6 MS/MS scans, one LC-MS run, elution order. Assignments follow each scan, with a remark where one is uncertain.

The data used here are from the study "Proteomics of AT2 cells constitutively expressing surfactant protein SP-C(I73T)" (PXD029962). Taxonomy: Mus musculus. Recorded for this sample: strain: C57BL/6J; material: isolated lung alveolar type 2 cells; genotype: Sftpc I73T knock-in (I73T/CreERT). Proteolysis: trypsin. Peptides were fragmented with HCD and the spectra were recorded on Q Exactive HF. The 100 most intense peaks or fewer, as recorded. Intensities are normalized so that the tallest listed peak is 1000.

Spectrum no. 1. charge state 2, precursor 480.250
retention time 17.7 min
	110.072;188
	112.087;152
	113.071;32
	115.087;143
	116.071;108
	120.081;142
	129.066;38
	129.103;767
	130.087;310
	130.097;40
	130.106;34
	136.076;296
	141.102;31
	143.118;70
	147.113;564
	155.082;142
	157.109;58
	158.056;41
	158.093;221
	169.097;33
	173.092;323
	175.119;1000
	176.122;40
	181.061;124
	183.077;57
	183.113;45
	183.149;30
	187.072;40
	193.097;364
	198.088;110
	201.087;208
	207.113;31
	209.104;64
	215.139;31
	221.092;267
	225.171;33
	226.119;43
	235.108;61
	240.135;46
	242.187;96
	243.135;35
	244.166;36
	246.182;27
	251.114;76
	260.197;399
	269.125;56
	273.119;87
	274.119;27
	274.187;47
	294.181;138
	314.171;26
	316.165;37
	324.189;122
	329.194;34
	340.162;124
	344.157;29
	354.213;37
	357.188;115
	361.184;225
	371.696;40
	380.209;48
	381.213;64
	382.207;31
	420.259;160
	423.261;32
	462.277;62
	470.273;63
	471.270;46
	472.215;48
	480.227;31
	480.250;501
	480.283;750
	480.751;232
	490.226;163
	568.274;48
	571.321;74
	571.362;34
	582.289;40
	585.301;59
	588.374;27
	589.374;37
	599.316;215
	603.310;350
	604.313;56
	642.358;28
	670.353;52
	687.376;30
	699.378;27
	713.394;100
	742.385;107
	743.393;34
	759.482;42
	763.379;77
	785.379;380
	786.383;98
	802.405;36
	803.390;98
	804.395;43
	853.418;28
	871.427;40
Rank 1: AERLEADR [0.99]
Bonds covered: 6 of 7 | Cleavage: one end was not made by the enzyme | Residues the ladder does not order: A1-E2
Assigned peaks: 112.087 R-NH3 immonium, 157.109 y(1)-H2O, 158.093 y(1)-NH3, 173.092 a(2), 175.119 y(1), 176.122 y(1) iso1, 183.077 b(2)-H2O, 201.087 b(2), 273.119 y(2)-NH3, 274.119 y(2)-NH3 iso1, 314.171 int(LEA), 329.194 a(3), 340.162 b(3)-NH3, 344.157 y(3)-NH3, 357.188 b(3), 361.184 y(3), 371.696 y(6)-NH3^2, 380.209 y(6)^2, 470.273 b(4), 472.215 y(4)-H2O, 480.250 p^2, 480.751 p^2 iso1, 490.226 y(4), 571.321 a(5), 582.289 b(5)-NH3, 585.301 y(5)-H2O, 599.316 b(5), 603.310 y(5), 604.313 y(5) iso1, 642.358 a(6), 670.353 b(6), 742.385 y(6)-NH3, 743.393 y(6)-NH3 iso1, 785.379 b(7), 786.383 b(7) iso1, 871.427 y(7)-NH3

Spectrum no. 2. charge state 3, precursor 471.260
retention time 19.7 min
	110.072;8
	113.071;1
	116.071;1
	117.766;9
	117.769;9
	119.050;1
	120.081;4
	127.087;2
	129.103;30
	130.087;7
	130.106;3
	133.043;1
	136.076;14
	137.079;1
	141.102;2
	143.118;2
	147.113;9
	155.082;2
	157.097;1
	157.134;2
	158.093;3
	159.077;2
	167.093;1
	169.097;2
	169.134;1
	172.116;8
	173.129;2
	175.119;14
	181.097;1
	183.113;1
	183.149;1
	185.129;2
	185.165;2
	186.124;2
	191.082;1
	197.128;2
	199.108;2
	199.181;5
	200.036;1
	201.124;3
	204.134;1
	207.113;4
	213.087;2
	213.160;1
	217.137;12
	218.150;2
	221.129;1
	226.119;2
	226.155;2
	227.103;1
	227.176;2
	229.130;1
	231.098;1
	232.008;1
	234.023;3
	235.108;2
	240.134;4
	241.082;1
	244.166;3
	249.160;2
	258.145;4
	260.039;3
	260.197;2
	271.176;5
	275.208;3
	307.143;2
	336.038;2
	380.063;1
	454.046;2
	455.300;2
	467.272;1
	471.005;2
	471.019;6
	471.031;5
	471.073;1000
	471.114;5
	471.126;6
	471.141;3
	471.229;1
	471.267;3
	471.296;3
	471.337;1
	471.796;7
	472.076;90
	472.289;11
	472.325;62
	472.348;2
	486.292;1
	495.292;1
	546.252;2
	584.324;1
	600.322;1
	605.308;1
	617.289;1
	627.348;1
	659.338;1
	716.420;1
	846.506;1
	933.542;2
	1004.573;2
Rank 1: MIYASSK[+57.0215]DAIKK [0.70]
Assigned peaks: 129.103 y(1)-H2O, 130.087 y(1)-NH3, 130.106 y(1)-H2O iso1, 136.076 Y immonium, 137.079 Y immonium iso1, 147.113 y(1), 217.137 a(2), 275.208 y(2), 467.272 y(8)^2, 584.324 y(10)^2, 846.506 y(7), 933.542 y(8), 1004.573 y(9)

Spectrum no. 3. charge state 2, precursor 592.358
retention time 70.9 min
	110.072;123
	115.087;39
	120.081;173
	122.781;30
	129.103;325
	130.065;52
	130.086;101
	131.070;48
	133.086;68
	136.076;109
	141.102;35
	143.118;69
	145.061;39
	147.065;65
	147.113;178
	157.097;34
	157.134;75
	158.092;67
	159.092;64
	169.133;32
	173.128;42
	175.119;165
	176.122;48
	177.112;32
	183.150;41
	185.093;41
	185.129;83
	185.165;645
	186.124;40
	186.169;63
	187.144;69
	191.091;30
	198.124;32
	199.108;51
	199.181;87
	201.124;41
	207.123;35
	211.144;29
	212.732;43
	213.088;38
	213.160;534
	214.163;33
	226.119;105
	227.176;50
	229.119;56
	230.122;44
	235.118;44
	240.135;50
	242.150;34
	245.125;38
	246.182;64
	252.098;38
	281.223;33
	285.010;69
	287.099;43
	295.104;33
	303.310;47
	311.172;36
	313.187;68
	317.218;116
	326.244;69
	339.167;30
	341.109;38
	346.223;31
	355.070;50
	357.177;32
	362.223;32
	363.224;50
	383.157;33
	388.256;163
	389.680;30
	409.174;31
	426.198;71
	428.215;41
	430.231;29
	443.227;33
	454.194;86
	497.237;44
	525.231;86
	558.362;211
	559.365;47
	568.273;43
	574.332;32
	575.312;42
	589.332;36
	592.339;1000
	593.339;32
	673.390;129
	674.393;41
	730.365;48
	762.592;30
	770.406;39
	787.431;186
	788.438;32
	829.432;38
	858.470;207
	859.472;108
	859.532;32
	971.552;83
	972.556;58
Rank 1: VLIANN[+0.9840]GIAAVK [0.99]
Bonds covered: 9 of 11 | Residues the ladder does not order: V1-L2, G7-I8
Assigned peaks: 129.103 y(1)-H2O, 130.086 y(1)-NH3, 147.113 y(1), 185.165 a(2), 186.169 a(2) iso1, 213.160 b(2), 214.163 b(2) iso1, 242.150 int(GIA), 246.182 y(2), 287.099 int(NN[+0.9840]G), 313.187 int(GIAA), 317.218 y(3), 326.244 b(3), 357.177 int(N[+0.9840]GIA), 388.256 y(4), 558.362 y(6), 559.365 y(6) iso1, 673.390 y(7), 674.393 y(7) iso1, 770.406 y(8)-NH3, 787.431 y(8), 788.438 y(8) iso1, 858.470 y(9), 859.472 y(9) iso1, 971.552 y(10), 972.556 y(10) iso1

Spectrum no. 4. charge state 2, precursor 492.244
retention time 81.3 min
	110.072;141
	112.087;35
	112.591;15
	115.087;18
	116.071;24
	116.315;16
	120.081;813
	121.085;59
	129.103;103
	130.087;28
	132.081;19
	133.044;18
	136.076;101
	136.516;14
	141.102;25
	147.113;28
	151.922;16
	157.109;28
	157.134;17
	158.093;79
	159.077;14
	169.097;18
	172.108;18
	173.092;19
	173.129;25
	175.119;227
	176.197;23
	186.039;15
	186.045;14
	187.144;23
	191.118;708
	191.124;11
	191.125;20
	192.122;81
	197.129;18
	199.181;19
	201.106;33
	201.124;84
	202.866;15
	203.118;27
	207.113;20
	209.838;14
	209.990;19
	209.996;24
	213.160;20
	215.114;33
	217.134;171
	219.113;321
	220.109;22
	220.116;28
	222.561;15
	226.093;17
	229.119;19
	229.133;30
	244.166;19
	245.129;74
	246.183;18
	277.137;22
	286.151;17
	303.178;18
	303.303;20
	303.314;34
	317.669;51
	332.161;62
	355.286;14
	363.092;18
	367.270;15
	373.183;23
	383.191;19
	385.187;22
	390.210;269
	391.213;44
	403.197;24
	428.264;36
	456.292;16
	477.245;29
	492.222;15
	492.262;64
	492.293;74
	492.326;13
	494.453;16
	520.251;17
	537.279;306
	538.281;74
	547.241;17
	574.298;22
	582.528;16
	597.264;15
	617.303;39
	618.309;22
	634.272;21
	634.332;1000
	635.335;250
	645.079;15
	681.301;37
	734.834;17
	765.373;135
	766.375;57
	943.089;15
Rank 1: AFMPFSAGR [0.99]
Bonds covered: 6 of 8 | Cleavage: one end was not made by the enzyme | Residues the ladder does not order: A1-F2, A7-G8
Assigned peaks: 112.087 R-NH3 immonium, 120.081 F immonium, 121.085 F immonium iso1, 157.109 y(1)-H2O, 158.093 y(1)-NH3, 159.077 int(SA), 175.119 y(1), 191.118 a(2), 192.122 a(2) iso1, 215.114 y(2)-NH3, 217.134 int(PF-CO), 219.113 b(2), 220.116 b(2) iso1, 245.129 int(PF), 286.151 y(3)-NH3, 303.178 y(3), 317.669 y(6)^2, 332.161 int(PFS), 373.183 y(4)-NH3, 383.191 y(7)^2, 390.210 y(4), 391.213 y(4) iso1, 403.197 int(PFSA), 520.251 y(5)-NH3, 537.279 y(5), 538.281 y(5) iso1, 617.303 y(6)-NH3, 618.309 y(6)-NH3 iso1, 634.332 y(6), 635.335 y(6) iso1, 765.373 y(7), 766.375 y(7) iso1

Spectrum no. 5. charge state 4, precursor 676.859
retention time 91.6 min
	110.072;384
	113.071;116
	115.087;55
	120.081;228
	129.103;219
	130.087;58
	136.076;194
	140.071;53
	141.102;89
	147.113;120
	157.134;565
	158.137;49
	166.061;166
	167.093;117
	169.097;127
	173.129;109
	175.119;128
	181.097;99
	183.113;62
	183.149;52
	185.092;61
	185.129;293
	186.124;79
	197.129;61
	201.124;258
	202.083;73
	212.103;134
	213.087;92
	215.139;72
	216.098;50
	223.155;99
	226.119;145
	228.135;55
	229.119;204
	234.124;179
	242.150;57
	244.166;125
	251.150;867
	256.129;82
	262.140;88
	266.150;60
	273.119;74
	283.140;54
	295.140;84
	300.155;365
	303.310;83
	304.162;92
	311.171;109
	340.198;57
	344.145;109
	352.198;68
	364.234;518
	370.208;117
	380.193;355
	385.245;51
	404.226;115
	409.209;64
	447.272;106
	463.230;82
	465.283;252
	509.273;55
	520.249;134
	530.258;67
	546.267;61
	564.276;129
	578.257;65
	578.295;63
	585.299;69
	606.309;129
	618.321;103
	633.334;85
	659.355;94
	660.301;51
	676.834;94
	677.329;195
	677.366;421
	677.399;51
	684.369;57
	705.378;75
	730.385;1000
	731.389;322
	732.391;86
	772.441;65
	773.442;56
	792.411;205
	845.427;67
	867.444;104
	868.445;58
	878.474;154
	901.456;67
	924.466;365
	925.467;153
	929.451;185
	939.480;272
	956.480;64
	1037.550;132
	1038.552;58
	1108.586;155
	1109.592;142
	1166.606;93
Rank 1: ALDLDPSK[+57.0215]TNVSGGAIALGHPLGGSGSR [0.65]; else ALDLD[+57.0215]PSKTNVSGGAIALGHPLGGSGSR [0.10]
These differ only in where the modification sits.
Assigned peaks, taking the likeliest candidate: 110.072 H immonium, 157.134 a(2), 158.137 a(2) iso1, 175.119 y(1), 185.129 b(2), 202.083 int(SGG), 228.135 int(LGG), 242.150 int(GAI), 273.119 int(SGGA), 300.155 b(3), 344.145 int(DLD), 352.198 int(PSK[+57.0215]-H2O), 370.208 int(PSK[+57.0215]), 463.230 y(5), 520.249 y(6), 585.299 int(PSK[+57.0215]TN), 633.334 y(7), 684.369 int(PSK[+57.0215]TNV), 730.385 y(8), 731.389 y(8) iso1, 732.391 y(8) iso2, 867.444 y(9), 868.445 y(9) iso1, 924.466 y(10), 925.467 y(10) iso1, 1037.550 y(11), 1038.552 y(11) iso1, 1108.586 y(12), 1109.592 y(12) iso1

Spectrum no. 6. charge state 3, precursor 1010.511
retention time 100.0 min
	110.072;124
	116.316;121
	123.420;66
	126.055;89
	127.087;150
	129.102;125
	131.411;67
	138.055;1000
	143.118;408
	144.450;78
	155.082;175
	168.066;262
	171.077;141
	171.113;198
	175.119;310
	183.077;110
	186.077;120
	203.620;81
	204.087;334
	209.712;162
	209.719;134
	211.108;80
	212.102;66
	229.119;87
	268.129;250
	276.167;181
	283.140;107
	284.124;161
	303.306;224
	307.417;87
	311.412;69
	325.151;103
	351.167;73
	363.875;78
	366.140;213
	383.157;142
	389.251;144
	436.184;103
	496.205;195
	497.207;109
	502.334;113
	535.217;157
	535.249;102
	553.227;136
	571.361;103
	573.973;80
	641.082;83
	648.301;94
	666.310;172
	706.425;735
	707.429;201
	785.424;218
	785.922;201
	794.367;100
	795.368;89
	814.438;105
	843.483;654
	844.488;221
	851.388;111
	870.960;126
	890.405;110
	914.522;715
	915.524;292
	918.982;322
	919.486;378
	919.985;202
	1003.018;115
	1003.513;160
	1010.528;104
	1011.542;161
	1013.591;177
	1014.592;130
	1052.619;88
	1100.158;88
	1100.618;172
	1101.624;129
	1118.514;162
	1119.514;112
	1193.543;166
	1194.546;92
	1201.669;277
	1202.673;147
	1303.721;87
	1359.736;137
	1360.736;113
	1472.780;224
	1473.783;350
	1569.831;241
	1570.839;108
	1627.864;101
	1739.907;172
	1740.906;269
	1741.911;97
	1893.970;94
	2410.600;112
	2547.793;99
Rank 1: GLDGPP[+15.9949]GP[+15.9949]DGLQGPP[+15.9949]GPP[+15.9949]GTTSVAHGFLITR [0.45]; else GLDGP[+15.9949]P[+15.9949]GPDGLQGPP[+15.9949]GPP[+15.9949]GTTSVAHGFLITR [0.20]
These differ only in where the modification sits.
Assigned peaks, taking the likeliest candidate: 110.072 H immonium, 127.087 int(GP-CO), 143.118 a(2), 155.082 int(GP), 171.077 int(P[+15.9949]G), 171.113 b(2), 175.119 y(1), 211.108 int(PP[+15.9949]), 229.119 int(LD), 268.129 b(3)-H2O, 276.167 y(2), 283.140 int(QGP), 284.124 int(P[+15.9949]GP[+15.9949]), 325.151 b(4)-H2O, 383.157 int(DGPP[+15.9949]), 389.251 y(3), 496.205 int(PP[+15.9949]GP[+15.9949]D), 497.207 int(PP[+15.9949]GP[+15.9949]D) iso1, 502.334 y(4), 535.249 b(6)-H2O, 553.227 int(PP[+15.9949]GP[+15.9949]DG), 706.425 y(6), 707.429 y(6) iso1, 785.424 y(15)^2, 785.922 y(15)^2 iso1, 843.483 y(7), 844.488 y(7) iso1, 914.522 y(8), 915.524 y(8) iso1, 918.982 y(18)^2, 919.486 y(18)^2 iso1, 919.985 y(18)^2 iso2, 1003.018 y(20)-NH3^2, 1003.513 y(20)-NH3^2 iso1, 1013.591 y(9), 1014.592 y(9) iso1, 1100.618 y(10), 1101.624 y(10) iso1, 1118.514 b(12)-H2O, 1119.514 b(12)-H2O iso1, 1193.543 b(13), 1194.546 b(13) iso1, 1201.669 y(11), 1202.673 y(11) iso1, 1359.736 y(13), 1360.736 y(13) iso1, 1472.780 y(14), 1473.783 y(14) iso1, 1569.831 y(15), 1570.839 y(15) iso1, 1739.907 y(17), 1740.906 y(17) iso1, 1741.911 y(17) iso2, 1893.970 y(19)